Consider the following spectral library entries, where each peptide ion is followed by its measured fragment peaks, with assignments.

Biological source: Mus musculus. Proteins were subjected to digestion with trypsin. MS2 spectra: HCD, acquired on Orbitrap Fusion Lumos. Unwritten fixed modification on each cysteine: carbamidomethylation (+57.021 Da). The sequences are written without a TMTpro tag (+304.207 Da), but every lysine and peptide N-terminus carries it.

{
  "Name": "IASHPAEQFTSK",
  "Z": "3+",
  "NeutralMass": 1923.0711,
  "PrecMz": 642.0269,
  "m_z": [110.07, 136.08, 141.10, 169.10, 178.26, 178.27, 210.03, 226.12, 227.10, 230.17, 258.11, 298.14, 305.21, 315.17, 329.15, 343.22, 348.21, 356.14, 357.22, 388.29, 390.30, 405.74, 418.30, 426.20, 427.26, 441.26, 441.31, 441.81, 448.76, 451.32, 487.28, 487.79, 489.34, 491.79, 505.78, 514.30, 522.36, 538.35, 548.37, 555.82, 558.36, 564.41, 569.81, 576.37, 606.33, 619.72, 639.40, 667.42, 685.43, 695.42, 713.43, 778.39, 786.47, 882.98, 884.48, 897.50, 914.53, 949.56, 950.57, 1043.57, 1114.61, 1126.67, 1127.67, 1211.66],
  "y": [404, 66, 140, 293, 218, 79, 88, 91, 69, 263, 79, 343, 224, 103, 70, 296, 132, 63, 737, 78, 121, 96, 350, 250, 135, 415, 70, 118, 63, 696, 115, 130, 381, 107, 530, 157, 88, 704, 74, 73, 200, 117, 460, 999, 97, 94, 803, 85, 485, 266, 927, 116, 553, 63, 171, 130, 166, 75, 110, 175, 95, 76, 85, 162],
  "ann": ["imm. H", "", "internal PA-CO", "internal PA", "", "", "", "", "", "", "internal EQ", "internal PAE", "intact tag", "", "internal AEQ", "", "b4-H2O²⁺", "", "b4²⁺", "", "a1", "b5²⁺", "b1", "internal PAEQ", "", "b6²⁺", "", "", "y5-H2O²⁺", "y1", "", "", "b2", "", "b7²⁺", "", "", "y2", "a3", "", "b3-H2O", "", "b8²⁺", "b3", "y8²⁺", "", "y3", "", "a4", "b4-H2O", "b4", "", "y4", "", "", "y5-NH3", "y5", "", "", "y6", "y7", "", "", "y8"]
}
Assignment confidence: 0.90

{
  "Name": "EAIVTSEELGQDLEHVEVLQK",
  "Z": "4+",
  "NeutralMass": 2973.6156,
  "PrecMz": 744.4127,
  "m_z": [102.05, 110.07, 120.08, 136.08, 171.08, 178.26, 189.09, 199.07, 201.12, 217.08, 230.17, 259.09, 281.68, 300.12, 305.22, 346.12, 359.23, 388.29, 400.75, 409.75, 418.30, 434.26, 435.26, 444.26, 444.76, 451.32, 505.29, 509.28, 538.26, 550.39, 562.35, 579.38, 618.38, 646.43, 692.46, 717.45, 740.95, 779.37, 780.38, 789.51, 791.53, 815.42, 818.49, 849.54, 850.48, 850.97, 858.44, 888.52, 907.52, 908.41, 920.58, 921.58, 941.16, 972.04, 979.50, 1020.64, 1022.50, 1029.04, 1093.06, 1093.56, 1143.59, 1157.70, 1163.61, 1164.61],
  "y": [124, 135, 124, 83, 103, 915, 102, 87, 80, 145, 159, 144, 91, 101, 210, 87, 137, 99, 100, 184, 91, 167, 168, 104, 129, 892, 481, 148, 101, 93, 197, 489, 999, 201, 286, 667, 99, 84, 84, 100, 125, 108, 242, 74, 206, 368, 83, 108, 113, 113, 186, 203, 116, 73, 160, 83, 77, 92, 119, 368, 120, 93, 101, 132],
  "ann": ["imm. E", "imm. H", "", "", "internal TS-H2O", "", "internal TS", "internal SE-H2O", "internal VT", "internal SE", "", "internal EE", "y2-NH3²⁺", "", "intact tag", "internal SEE", "", "", "", "", "", "b1", "", "", "", "y1", "b2", "", "", "", "y2-NH3", "y2", "b3", "", "y3", "b4", "", "", "", "", "y4", "", "b5", "", "", "", "", "", "", "", "y5", "y5 M+1", "", "", "", "", "", "", "", "", "", "", "b8", "b8 M+1"]
}
Assignment confidence: 0.99

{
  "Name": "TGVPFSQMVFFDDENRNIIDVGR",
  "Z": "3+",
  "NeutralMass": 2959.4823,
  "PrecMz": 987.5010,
  "m_z": [104.11, 112.09, 120.08, 158.09, 158.96, 175.12, 178.26, 178.27, 215.11, 216.10, 217.13, 230.17, 232.14, 245.13, 305.22, 314.18, 330.21, 331.21, 332.16, 349.19, 362.24, 406.26, 442.21, 446.24, 460.22, 463.28, 528.80, 534.36, 546.30, 559.32, 562.35, 591.26, 593.32, 593.82, 650.84, 651.34, 672.40, 690.33, 786.45, 855.43, 970.46, 982.17, 1010.49, 1021.56, 1078.52, 1117.44, 1155.53, 1185.64, 1186.64, 1192.07, 1200.58, 1232.57, 1278.63, 1283.64, 1284.65, 1300.66, 1301.66, 1316.15, 1392.67, 1394.17, 1401.19, 1401.67, 1403.20, 1416.19],
  "y": [43, 30, 44, 69, 29, 257, 267, 34, 63, 50, 34, 89, 79, 63, 73, 70, 40, 999, 37, 58, 33, 108, 41, 91, 88, 204, 35, 203, 31, 32, 519, 43, 121, 134, 103, 105, 36, 37, 47, 67, 73, 41, 33, 88, 38, 32, 31, 52, 60, 53, 256, 30, 63, 37, 41, 29, 62, 42, 39, 62, 52, 104, 290, 31],
  "ann": ["", "imm. R-NH3", "imm. F", "y1-NH3", "", "y1", "", "", "y2-NH3", "internal SQ", "internal PF-CO", "", "y2", "internal PF", "intact tag", "y3-NH3", "", "y3", "internal PFS", "", "", "b1", "", "y4", "internal PFSQ", "b2", "y9²⁺", "a3", "", "y5", "b3", "internal PFSQM", "y10²⁺", "y10²⁺ M+1", "y11²⁺", "y11²⁺ M+1", "y6", "internal PFSQMV", "y7", "", "", "", "", "b7", "", "", "", "y10", "y10 M+1", "", "", "", "", "y11-NH3", "y11-NH3 M+1", "y11", "", "", "", "", "", "", "", ""]
}
Assignment confidence: 0.99

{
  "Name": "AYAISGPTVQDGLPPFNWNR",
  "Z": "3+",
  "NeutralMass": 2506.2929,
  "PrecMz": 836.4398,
  "m_z": [110.07, 120.08, 171.11, 175.12, 178.26, 178.27, 181.10, 199.11, 217.13, 228.13, 230.17, 238.12, 244.09, 256.13, 284.09, 289.16, 301.11, 305.21, 323.22, 325.15, 348.26, 362.22, 376.25, 388.29, 396.73, 417.21, 418.30, 425.24, 451.32, 456.23, 465.73, 475.24, 515.29, 524.30, 539.32, 582.36, 589.28, 610.35, 631.41, 649.33, 695.44, 723.44, 736.35, 744.50, 792.46, 803.94, 804.45, 810.47, 833.40, 849.48, 867.49, 870.42, 912.45, 913.43, 930.46, 1047.58, 1060.54, 1061.54, 1065.59, 1100.56, 1215.59, 1327.62, 1343.65, 1344.66],
  "y": [48, 64, 32, 87, 172, 38, 129, 43, 41, 52, 95, 131, 46, 48, 31, 36, 63, 60, 32, 121, 57, 38, 123, 33, 39, 129, 41, 59, 73, 40, 251, 51, 31, 39, 195, 38, 92, 420, 51, 35, 48, 529, 69, 45, 73, 32, 105, 276, 198, 114, 227, 42, 34, 123, 999, 80, 79, 107, 53, 174, 128, 32, 38, 66],
  "ann": ["", "imm. F", "internal GL", "y1", "", "", "internal PT-H2O", "internal PT", "", "internal VQ", "", "internal GPT-H2O", "internal QD", "internal GPT", "", "y2", "internal QDG", "intact tag", "", "", "a1", "", "b1", "", "", "y6²⁺", "", "", "", "internal PPFN", "y7²⁺", "y3", "", "", "b2", "a3", "y4", "b3", "", "", "a4", "b4", "y5", "", "b5-H2O", "", "", "b5", "y6", "b6-H2O", "b6", "", "", "y7-NH3", "y7", "b8-H2O", "", "", "b8", "y9", "y10", "", "y11", ""]
}
Assignment confidence: 0.99

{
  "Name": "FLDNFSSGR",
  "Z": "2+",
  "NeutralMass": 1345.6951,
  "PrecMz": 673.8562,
  "m_z": [110.07, 120.08, 136.08, 158.09, 175.12, 178.26, 183.15, 187.14, 211.14, 230.17, 249.16, 277.15, 305.21, 323.22, 388.29, 406.20, 424.29, 442.27, 442.60, 451.32, 452.28, 522.29, 522.36, 522.63, 538.35, 539.36, 554.96, 555.30, 560.64, 560.97, 561.30, 565.37, 578.33, 612.87, 621.75, 635.44, 650.29, 651.77, 664.85, 667.32, 680.39, 685.42, 686.42, 736.49, 782.34, 792.42, 794.44, 840.95, 895.43, 896.56, 897.57, 941.51, 1042.49, 1117.54, 1168.55, 1169.55, 1171.55, 1172.56, 1186.57, 1188.58, 1189.58, 1192.59, 1215.57, 1216.57],
  "y": [69, 116, 152, 114, 184, 69, 130, 82, 69, 237, 235, 149, 192, 90, 62, 58, 63, 57, 80, 311, 187, 63, 264, 100, 95, 112, 57, 91, 99, 172, 83, 96, 93, 104, 65, 85, 105, 93, 85, 999, 266, 102, 191, 91, 86, 58, 225, 98, 162, 111, 154, 75, 79, 110, 76, 133, 144, 161, 912, 482, 800, 346, 59, 60],
  "ann": ["", "imm. F", "", "y1-NH3", "y1", "", "", "", "", "", "", "", "intact tag", "", "", "y4", "a1", "", "", "", "b1", "", "", "", "", "", "", "", "", "", "", "b2", "", "", "", "", "y6-NH3", "", "precursor-H2O²⁺", "y6", "b3", "", "", "", "y7", "", "b4", "", "y8", "", "", "b5", "", "", "", "", "", "", "", "", "", "", "", ""]
}
Assignment confidence: 0.99

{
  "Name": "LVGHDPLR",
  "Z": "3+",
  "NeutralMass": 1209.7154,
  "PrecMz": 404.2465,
  "m_z": [110.07, 112.09, 116.07, 151.10, 158.09, 167.09, 171.14, 172.13, 175.12, 178.06, 178.26, 181.11, 183.15, 195.09, 211.14, 213.09, 223.06, 225.04, 228.17, 230.17, 233.13, 234.02, 248.19, 253.09, 271.18, 275.08, 275.18, 281.05, 286.14, 288.20, 289.95, 292.10, 297.08, 298.19, 299.06, 304.16, 304.21, 304.23, 305.21, 307.96, 310.12, 319.18, 330.17, 342.23, 347.69, 367.25, 368.23, 376.29, 377.75, 385.26, 387.29, 390.30, 409.18, 413.74, 418.30, 421.99, 483.26, 489.37, 500.28, 517.37, 574.39, 637.34, 694.36, 793.44],
  "y": [691, 21, 21, 17, 33, 70, 507, 19, 431, 28, 103, 27, 76, 75, 50, 18, 292, 71, 21, 45, 25, 32, 19, 100, 37, 18, 47, 65, 40, 36, 69, 22, 38, 29, 339, 86, 91, 28, 364, 23, 44, 55, 20, 32, 19, 38, 122, 186, 21, 999, 27, 260, 20, 46, 549, 88, 28, 29, 147, 167, 416, 28, 115, 69],
  "ann": ["imm. H", "imm. R-NH3", "", "", "y1-NH3", "internal GH-CO", "", "", "y1", "", "", "", "internal PL-CO", "internal GH", "internal PL", "internal DP", "", "", "", "", "", "", "", "internal HD", "y2-NH3", "", "", "", "", "y2", "", "", "", "", "", "", "", "", "intact tag", "", "internal GHD", "y5²⁺", "", "", "y6²⁺", "y3-H2O", "y3-NH3", "", "", "y3", "", "a1", "internal VGHD", "b5²⁺", "b1", "", "y4-NH3", "a2", "y4", "b2", "b3", "y5", "y6", "y7"]
}
Assignment confidence: 0.99